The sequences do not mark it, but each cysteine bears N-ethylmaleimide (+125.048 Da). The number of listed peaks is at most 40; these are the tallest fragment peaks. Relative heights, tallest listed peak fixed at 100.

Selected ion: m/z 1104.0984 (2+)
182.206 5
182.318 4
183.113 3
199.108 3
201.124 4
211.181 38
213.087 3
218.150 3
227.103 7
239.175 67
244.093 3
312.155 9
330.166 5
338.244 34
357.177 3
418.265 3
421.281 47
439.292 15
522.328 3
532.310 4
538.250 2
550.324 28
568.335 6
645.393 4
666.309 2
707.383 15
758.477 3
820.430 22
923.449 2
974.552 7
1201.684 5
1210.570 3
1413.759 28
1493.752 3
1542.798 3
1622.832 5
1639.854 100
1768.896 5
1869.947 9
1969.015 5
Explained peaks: y2+ (218.150) | y4+ (418.265) | y5+ (532.310) | y6+ (645.393) | y7+ (758.477) | y9+ (974.552) | y11+ (1201.684) | y13+ (1413.759) | y13++ (707.383) | y14+ (1542.798) | y15+ (1639.854) | y15++ (820.430) | y16+ (1768.896) | y17+ (1869.947) | y18+ (1969.015) | b2+ (239.175) | b3+ (338.244) | b4+ (439.292) | b5+ (568.335) | y2-NH3+ (201.124) | y15-NH3+ (1622.832) | b4-H2O+ (421.281) | b5-H2O+ (550.324) | a2+ (211.181) | int EP-CO (199.108) | int PD (213.087) | int EP (227.103) | int PDV (312.155) | int VTE (330.166) | int PEPDV (538.250) | int PEPDVQ (666.309)
Call: (+26.02)-VIVTEPEPDVQSELLNSLAK, 0.85; alternatively none of these, 0.15
Modified residues: an acetaldehyde adduct on the N-terminus
Matched intensity: 94%
Bonds covered: 13 of 19
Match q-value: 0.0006
Precursor neutral mass: 2206.182 Da
Residues whose order the peaks leave open: V1-I2, P8-D9, V10-Q11, S12-E13, S17-L18, A19-K20

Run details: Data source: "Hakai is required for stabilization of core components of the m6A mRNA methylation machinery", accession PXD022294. Sampled organism(s): Drosophila melanogaster. The sample: strain: S2R+; material: cells; genotype: control knockdown (lacZ dsRNA). For digestion, trypsin was used. The fragmentation method was HCD, and the measurements were made on Q Exactive Plus.